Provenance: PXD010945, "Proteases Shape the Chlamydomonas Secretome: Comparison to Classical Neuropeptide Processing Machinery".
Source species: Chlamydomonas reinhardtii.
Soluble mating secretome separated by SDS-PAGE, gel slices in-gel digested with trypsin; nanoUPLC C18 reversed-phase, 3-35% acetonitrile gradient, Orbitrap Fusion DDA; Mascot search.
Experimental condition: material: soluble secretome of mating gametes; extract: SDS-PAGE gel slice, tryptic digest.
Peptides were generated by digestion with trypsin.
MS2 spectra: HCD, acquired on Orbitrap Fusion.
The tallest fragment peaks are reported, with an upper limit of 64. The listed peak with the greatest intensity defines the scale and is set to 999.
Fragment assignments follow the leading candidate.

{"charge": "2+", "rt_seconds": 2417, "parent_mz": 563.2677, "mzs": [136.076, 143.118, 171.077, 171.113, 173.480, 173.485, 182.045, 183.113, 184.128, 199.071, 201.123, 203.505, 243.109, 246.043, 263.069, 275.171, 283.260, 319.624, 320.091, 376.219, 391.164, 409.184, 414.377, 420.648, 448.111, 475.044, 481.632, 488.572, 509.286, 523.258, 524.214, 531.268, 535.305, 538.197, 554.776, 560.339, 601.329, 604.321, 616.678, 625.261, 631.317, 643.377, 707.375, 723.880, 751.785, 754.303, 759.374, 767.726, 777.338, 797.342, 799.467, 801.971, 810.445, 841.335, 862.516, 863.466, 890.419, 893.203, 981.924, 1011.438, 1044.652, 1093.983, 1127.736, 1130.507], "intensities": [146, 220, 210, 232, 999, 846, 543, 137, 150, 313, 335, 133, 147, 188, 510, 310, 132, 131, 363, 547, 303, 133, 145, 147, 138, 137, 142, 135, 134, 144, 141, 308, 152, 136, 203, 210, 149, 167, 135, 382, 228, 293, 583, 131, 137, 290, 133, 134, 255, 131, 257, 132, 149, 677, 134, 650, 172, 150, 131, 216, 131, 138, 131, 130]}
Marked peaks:
  275.171 y3 +AGK
  376.219 y4 +T
  560.339 y6 +AI
  707.375 y7 +M(+15.99)
  863.466 y9 +GV
  263.069 b2 +DM(+15.99)
  320.091 b3 +G
  643.377 y7-CH4SO
  799.467 y9-CH4SO
  199.071 b2-CH4SO
  531.268 parent-CH4SO++
Proposed sequence: DM(+15.99)GVM(+15.99)AITAGK - almost certain, 99%
Mods: oxidation on M2 and oxidation on M5
Chemical formula: C45H80N12O17S2
Calculated monoisotopic mass: 1124.5206 Da
Precursor error: +0.2 ppm
Explained intensity: 28%
Source protein: acetylornithine transaminase (ARG9, A8J933)
Probably co-isolated: LGLSETDM(+15.99)SR (2+), giving b2 171.113, y3 409.184, y4 524.214, y5 625.261, y6 754.303, y7 841.335, y9 1011.438